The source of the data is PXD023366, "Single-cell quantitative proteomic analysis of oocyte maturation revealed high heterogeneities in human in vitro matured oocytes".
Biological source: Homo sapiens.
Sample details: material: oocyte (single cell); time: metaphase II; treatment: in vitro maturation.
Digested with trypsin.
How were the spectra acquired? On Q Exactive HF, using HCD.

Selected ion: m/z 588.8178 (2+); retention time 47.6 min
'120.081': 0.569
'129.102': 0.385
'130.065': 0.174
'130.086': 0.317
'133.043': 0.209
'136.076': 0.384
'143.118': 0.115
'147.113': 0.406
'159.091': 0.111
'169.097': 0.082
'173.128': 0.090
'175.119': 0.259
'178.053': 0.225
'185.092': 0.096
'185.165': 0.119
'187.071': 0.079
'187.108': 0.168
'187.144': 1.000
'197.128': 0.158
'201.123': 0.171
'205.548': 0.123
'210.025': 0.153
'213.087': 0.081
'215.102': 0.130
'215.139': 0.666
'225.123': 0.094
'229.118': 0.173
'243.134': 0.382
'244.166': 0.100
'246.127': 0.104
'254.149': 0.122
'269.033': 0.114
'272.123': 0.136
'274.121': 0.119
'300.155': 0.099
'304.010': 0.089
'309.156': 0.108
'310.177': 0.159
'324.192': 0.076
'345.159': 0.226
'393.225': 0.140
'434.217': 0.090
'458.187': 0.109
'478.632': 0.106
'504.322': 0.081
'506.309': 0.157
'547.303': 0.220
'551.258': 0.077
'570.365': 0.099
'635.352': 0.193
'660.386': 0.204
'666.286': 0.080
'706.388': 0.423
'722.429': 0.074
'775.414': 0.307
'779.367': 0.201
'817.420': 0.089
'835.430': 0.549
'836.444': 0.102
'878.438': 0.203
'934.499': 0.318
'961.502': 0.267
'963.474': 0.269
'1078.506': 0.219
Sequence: ELVEAELFAR (prob. 99%)
Molecular formula: C53H85N13O17; Precursor error: +2.0 ppm; Matched intensity: 31%; Bond coverage: 7 of 9; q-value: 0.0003; Protein: E3 ubiquitin-protein ligase RNF14 (RNF14, Q9UBS8); Location: 281-290; Neutral mass: 1175.621 Da; Residues the ladder does not order: E1-L2, F8-A9
Peak assignments: y1 175.119; y3 393.225; y4 506.309; y5 635.352; y6 706.388; y7 835.430; y8 934.499; b2 243.134; y7-H2O 817.420; b2-H2O 225.123; b3-H2O 324.192; a2 215.139; internal VEA 300.155; F immonium 120.081
Likely co-fragmented peptide: VDGMDILC(cam)VR, charge 2, m/z 589.29; its peaks: b2 215.102; b3 272.123; y3 434.217; y4 547.303; y5 660.386; y6 775.414; y8 963.474; y9 1078.506